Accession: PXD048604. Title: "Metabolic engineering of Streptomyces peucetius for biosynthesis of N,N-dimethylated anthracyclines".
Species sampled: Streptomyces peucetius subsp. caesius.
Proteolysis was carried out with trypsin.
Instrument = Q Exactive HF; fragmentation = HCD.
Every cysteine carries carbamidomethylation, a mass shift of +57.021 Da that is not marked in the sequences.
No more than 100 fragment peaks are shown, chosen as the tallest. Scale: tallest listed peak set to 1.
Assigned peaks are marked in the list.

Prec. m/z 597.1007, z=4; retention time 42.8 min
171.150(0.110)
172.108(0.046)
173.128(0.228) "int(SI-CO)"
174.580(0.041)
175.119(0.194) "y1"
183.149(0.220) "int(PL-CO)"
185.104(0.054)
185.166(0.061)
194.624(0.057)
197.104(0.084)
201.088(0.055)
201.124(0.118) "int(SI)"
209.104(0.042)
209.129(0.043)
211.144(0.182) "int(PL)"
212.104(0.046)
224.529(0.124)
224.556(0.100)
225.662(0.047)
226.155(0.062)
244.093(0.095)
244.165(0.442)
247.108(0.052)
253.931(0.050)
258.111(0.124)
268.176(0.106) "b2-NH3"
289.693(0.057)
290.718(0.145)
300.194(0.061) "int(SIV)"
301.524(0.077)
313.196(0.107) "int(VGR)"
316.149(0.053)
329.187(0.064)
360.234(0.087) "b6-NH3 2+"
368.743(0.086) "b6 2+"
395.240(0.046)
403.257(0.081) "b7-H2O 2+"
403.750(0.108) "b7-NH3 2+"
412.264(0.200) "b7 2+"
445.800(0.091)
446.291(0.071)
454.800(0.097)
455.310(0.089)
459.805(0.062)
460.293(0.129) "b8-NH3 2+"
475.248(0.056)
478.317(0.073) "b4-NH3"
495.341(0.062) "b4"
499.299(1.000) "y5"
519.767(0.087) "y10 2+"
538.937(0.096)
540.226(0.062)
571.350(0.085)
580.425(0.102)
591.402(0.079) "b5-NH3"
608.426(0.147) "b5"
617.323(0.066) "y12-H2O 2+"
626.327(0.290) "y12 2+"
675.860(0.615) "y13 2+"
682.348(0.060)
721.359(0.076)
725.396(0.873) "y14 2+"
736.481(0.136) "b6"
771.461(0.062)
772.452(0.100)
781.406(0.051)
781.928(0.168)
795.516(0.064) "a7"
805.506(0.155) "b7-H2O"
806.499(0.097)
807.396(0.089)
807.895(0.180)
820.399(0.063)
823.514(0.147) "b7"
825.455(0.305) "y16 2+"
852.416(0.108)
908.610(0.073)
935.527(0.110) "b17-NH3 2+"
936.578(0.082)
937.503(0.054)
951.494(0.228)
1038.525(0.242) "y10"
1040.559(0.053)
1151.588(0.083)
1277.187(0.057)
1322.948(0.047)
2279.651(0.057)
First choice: KRPLLQSIVVGRPPTEDGPLGR
Confidence in the match: 90%
Also possible: n/a
Monoisotopic mass: 2384.3652 Da
Precursor error: +3.6 ppm
Matched intensity: 57%
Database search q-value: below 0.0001